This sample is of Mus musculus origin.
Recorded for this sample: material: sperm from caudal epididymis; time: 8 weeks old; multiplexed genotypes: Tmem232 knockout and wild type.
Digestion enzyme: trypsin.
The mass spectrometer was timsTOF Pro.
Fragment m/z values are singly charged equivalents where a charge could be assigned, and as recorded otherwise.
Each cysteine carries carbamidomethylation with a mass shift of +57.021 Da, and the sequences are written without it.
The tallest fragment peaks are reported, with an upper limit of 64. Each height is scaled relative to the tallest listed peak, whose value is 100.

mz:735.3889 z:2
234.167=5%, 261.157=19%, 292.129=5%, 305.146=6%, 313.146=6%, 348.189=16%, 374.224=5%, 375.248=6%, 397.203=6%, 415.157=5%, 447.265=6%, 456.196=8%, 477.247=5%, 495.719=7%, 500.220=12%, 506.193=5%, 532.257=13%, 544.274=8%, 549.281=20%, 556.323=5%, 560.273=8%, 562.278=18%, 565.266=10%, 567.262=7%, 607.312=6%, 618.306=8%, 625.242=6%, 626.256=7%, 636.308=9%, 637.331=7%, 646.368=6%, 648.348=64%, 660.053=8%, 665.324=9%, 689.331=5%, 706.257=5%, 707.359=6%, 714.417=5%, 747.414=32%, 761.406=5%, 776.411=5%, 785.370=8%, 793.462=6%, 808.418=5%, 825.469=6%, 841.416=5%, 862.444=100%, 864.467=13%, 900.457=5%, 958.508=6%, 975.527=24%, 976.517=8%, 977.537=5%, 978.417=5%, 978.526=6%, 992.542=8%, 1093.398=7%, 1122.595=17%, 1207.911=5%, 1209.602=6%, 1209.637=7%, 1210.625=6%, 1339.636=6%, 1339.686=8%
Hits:
1. IFSFLDVVTLCR (prob. 99%)
Modifications: only the fixed ones
Formula: C68H108N16O18S
Monoisotopic mass: 1468.7748 Da
Error: -7.9 ppm
Bonds covered: 7 of 11
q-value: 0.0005
From protein: F-box/LRR-repeat protein 20 (Fbxl20, Q9CZV8)
Residues: 36-47
Protein's organism: Mus musculus
Order not shown by the fragments: I1-F2, T9-R12
Matched peaks:
ion	m/z
y(4)	549.281
y(5)	648.348
y(6)	747.414
y(7)	862.444
y(8)	975.527
y(9)	1122.595
y(10)	1209.637
b(2)	261.157
b(3)	348.189
y(4)-17	532.257
y(8)-17	958.508
y(11)-17	1339.686
b(4)-18	477.247